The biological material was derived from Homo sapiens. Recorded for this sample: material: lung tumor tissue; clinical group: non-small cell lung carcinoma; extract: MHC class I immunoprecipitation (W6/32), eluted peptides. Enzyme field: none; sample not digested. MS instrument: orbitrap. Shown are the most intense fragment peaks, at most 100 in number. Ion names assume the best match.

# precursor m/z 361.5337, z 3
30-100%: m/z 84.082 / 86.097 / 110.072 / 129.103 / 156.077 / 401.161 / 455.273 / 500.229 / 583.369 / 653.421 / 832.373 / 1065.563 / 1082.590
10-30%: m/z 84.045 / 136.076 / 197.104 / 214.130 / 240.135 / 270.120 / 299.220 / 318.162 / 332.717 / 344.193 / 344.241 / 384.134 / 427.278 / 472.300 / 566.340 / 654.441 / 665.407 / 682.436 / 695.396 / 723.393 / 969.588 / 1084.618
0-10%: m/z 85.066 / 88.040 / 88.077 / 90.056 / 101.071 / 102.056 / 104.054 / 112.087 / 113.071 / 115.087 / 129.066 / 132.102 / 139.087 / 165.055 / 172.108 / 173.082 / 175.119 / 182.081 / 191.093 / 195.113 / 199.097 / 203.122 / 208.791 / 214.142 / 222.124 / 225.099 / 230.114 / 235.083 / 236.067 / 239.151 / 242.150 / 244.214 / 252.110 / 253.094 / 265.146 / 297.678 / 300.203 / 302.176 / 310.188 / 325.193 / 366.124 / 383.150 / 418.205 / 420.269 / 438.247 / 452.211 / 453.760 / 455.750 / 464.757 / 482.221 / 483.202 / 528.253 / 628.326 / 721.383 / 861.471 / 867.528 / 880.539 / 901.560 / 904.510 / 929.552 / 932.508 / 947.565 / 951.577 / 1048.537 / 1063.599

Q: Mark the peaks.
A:
ion	m/z
y_1	156.077
y_2	270.120
y_3	401.161
y_4	500.229
y_5	628.326
b_2	214.130
b_4	455.273
b_5	583.369
b_6	682.436
y_2-H2O	252.110
y_2-NH3	253.094
y_3-H2O	383.150
y_3-NH3	384.134
y_4-H2O	482.221
y_4-NH3	483.202
b_2-NH3	197.104
b_3-NH3	310.188
b_4-NH3	438.247
b_5-NH3	566.340
b_6-NH3	665.407
b_6-H2O++	332.717
b_8-NH3++	455.750
a_3	299.220
a_4	427.278
a_6	654.441
p	1082.590
internal-LQ	242.150
Q-NH3 immonium	84.045
K-NH3 immonium	84.082
L/I immonium	86.097
Q immonium	101.071
M immonium	104.054
H immonium	110.072
R-NH3 immonium	112.087

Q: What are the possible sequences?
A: GRLQKVMNH [firm]

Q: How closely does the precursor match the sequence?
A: theoretical_mz=361.5344; error=-2.0 ppm.